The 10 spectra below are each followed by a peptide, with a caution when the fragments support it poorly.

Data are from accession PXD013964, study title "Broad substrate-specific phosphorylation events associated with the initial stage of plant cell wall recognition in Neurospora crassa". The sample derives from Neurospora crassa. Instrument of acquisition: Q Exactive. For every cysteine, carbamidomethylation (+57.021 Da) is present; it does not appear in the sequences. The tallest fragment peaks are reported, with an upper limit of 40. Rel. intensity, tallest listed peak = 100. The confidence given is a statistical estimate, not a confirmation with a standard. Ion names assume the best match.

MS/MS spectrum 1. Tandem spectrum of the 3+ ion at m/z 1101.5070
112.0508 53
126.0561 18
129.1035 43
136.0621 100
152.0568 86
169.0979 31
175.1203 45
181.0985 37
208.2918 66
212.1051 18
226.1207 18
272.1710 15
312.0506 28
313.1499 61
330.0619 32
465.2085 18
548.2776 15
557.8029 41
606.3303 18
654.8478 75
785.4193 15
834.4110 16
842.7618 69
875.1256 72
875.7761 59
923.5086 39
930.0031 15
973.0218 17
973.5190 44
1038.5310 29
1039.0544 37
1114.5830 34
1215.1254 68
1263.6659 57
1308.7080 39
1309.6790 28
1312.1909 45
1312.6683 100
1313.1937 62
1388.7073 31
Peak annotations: -
Peptide candidates: no peptide assigned
Neutral mass: 3301.499 Da

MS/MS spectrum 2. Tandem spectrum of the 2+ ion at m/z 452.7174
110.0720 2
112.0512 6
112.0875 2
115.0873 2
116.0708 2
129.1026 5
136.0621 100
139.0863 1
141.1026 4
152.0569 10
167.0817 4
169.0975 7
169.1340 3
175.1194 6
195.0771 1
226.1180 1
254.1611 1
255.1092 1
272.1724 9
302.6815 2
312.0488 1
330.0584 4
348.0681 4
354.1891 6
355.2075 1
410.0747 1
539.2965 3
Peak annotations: y1 +R at 175.1194, y2 +P at 272.1724, b2 +AP at 169.0975, y2-18 at 254.1611, y3-98 at 355.2075, y5-98 at 539.2965, a2 at 141.1026, imm. R-17 at 112.0875
Peptide candidates:
1) APVPST[Phospho]PR (confidence 75%)
2) APVPS[Phospho]TPR (confidence 20%)
The doubt is over which residue is modified.
Neutral mass: 903.420 Da

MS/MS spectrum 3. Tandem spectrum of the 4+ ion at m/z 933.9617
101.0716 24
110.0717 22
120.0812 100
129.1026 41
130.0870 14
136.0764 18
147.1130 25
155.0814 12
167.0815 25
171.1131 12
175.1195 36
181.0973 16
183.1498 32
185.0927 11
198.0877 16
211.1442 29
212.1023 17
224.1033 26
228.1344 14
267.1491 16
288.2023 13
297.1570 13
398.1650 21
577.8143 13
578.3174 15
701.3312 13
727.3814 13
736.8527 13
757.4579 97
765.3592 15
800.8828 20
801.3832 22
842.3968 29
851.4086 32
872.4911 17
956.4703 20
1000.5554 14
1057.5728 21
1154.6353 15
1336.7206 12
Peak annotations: -
Peptide candidates: none found
Neutral mass: 3731.818 Da

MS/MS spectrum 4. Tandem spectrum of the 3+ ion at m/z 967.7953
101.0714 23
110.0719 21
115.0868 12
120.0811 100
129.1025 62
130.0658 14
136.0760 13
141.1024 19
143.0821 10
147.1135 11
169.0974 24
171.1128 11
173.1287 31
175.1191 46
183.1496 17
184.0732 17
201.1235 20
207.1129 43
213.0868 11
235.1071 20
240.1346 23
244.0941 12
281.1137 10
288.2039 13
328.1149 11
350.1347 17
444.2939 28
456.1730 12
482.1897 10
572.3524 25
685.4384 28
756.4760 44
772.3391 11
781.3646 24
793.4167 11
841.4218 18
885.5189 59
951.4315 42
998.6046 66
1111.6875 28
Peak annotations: -
Peptide candidates: no peptide assigned
Neutral mass: 2900.364 Da

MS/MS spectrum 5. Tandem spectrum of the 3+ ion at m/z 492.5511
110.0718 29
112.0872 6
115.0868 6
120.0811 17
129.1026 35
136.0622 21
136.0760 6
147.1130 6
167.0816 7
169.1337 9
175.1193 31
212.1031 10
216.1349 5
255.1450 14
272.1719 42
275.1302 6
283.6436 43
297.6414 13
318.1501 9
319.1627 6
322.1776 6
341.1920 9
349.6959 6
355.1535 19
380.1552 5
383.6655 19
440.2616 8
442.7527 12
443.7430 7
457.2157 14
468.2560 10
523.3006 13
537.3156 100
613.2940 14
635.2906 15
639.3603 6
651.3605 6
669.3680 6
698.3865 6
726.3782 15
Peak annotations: y1 +R at 175.1193, y2 +P at 272.1719, b4 at 457.2157, b5^2 +H at 297.6414, b6^2 +D at 355.1535, b7^2 +G at 383.6655, y2-17 at 255.1450, y7-98 at 669.3680, imm. H at 110.0718, imm. R-17 at 112.0872
Peptide candidates:
1) ARNDHDGAS[Phospho]SLPR (confidence 55%)
2) ARNDHDGASS[Phospho]LPR (confidence 45%)
The doubt is over which residue is modified.
Neutral mass: 1474.631 Da

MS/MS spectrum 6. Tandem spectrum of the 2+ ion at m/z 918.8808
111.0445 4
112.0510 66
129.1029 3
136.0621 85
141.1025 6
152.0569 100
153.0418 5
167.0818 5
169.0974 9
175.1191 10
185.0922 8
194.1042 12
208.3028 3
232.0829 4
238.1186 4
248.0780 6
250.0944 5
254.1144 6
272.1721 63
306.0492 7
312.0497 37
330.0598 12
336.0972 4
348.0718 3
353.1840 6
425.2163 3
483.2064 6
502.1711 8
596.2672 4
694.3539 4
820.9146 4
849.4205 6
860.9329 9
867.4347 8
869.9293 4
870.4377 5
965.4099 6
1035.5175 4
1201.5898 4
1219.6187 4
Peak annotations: -
Peptide candidates: unknown
Neutral mass: 1835.747 Da

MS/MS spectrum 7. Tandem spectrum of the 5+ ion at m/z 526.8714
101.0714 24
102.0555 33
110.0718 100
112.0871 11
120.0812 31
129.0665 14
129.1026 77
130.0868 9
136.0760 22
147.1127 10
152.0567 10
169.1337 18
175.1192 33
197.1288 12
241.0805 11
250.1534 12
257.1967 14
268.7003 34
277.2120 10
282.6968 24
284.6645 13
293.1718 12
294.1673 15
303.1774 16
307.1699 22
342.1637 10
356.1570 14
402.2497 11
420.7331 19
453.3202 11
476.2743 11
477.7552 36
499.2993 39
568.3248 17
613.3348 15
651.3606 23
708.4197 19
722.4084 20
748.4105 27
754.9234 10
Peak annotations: -
Peptide candidates: unidentified
Neutral mass: 2629.321 Da

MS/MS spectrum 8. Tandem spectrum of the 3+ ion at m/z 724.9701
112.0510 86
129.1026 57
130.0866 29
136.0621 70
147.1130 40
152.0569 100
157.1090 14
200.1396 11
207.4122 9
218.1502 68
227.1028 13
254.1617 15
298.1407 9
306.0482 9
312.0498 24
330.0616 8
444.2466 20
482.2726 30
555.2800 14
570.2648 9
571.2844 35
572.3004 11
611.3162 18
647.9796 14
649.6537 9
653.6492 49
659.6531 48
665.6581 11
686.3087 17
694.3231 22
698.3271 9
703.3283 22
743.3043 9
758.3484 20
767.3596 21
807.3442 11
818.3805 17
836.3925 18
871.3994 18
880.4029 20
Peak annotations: y1 +K at 147.1130, y2 +A at 218.1502, y4 +PE at 444.2466, y5 +Q at 572.3004, y10^2 at 571.2844, b2 +RP at 254.1617, b4 +LD at 482.2726, b5 +E at 611.3162, y1-18 at 129.1026, y1-17 at 130.0866, y2-18 at 200.1396, y5-17 at 555.2800, internal-PEA at 298.1407, internal-PSRND at 570.2648, internal-PSRNDQ at 698.3271
Peptide candidates:
1) RPLDESS[Phospho]S[Phospho]PSRNDQPEAK (confidence 65%)
2) RPLDES[Phospho]SS[Phospho]PSRNDQPEAK (confidence 25%)
3) other (confidence 10%)
The doubt is over which residue is modified.
Neutral mass: 2171.888 Da

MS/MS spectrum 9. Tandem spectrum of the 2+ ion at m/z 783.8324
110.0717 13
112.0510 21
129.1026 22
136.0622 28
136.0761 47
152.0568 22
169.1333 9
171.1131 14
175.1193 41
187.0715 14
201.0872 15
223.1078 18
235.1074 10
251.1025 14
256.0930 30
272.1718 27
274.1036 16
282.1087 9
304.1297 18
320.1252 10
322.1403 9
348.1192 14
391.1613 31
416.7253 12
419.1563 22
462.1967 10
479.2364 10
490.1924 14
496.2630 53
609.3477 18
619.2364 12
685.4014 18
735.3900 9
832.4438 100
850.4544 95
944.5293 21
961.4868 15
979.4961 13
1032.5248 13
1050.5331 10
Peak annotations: y1 +R at 175.1193, y4 +PSH at 496.2630, y5 +L at 609.3477, y8 +PGS at 850.4544, y9 +E at 979.4961, y10 +A at 1050.5331, b2 +AD at 187.0715, y4-17 at 479.2364, y7-18 at 735.3900, y8-18 at 832.4438, y8-18^2 at 416.7253, y9-18 at 961.4868, y10-18 at 1032.5248, b3-98 at 256.0930, b4-98 at 419.1563, b5-98 at 490.1924, b6-98 at 619.2364, internal-AE at 201.0872, internal-YA at 235.1074, imm. H at 110.0717, imm. Y at 136.0761
Peptide candidates:
1) ADS[Phospho]YAEPGSLPSHR (confidence 85%)
2) ADSYAEPGS[Phospho]LPSHR (confidence 10%)
The doubt is over which residue is modified.
Mass error: -0.6 ppm | Share of listed intensity explained: 63% | Neutral mass: 1565.650 Da

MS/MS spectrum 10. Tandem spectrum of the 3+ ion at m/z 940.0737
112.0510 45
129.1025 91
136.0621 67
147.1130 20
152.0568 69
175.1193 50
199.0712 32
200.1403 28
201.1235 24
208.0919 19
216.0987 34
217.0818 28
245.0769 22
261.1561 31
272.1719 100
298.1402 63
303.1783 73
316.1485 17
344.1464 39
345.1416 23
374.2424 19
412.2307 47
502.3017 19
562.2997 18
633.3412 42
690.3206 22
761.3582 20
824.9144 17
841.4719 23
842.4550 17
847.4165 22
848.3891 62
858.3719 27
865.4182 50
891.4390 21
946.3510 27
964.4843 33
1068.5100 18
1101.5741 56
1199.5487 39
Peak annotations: -
Peptide candidates: none found
Neutral mass: 2817.199 Da